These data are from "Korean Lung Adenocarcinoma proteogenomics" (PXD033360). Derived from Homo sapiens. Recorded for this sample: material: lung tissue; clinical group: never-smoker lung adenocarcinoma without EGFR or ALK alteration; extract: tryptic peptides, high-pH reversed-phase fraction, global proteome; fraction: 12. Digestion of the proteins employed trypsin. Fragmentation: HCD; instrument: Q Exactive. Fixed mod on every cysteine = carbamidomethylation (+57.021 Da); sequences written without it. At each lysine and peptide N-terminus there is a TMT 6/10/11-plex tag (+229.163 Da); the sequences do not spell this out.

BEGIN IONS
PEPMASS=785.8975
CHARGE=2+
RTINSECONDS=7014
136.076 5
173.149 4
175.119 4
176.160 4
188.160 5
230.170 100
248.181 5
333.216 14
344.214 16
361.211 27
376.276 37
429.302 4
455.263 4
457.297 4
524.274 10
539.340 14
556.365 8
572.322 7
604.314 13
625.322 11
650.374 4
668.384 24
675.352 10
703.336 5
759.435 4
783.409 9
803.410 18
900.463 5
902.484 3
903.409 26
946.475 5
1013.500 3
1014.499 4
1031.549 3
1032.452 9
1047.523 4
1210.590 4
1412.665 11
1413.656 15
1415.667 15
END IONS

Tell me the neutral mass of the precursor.
Multiplying (m/z − 1.00728) by 2 gives a neutral mass of 1569.780 Da.

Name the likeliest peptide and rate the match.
{"MYTYDEYK": "confident, 99%"}

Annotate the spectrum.
intact tag at 230.170, y1 at 376.276, b1 at 361.211, b5 at 903.409, y3 at 668.384, y2 at 539.340, a1 at 333.216, b3 at 625.322, b2 at 524.274, b6 at 1032.452, y4 at 783.409, y5 at 946.475, imm Y at 136.076, y6 at 1047.523, y7 at 1210.590, y3-H2O at 650.374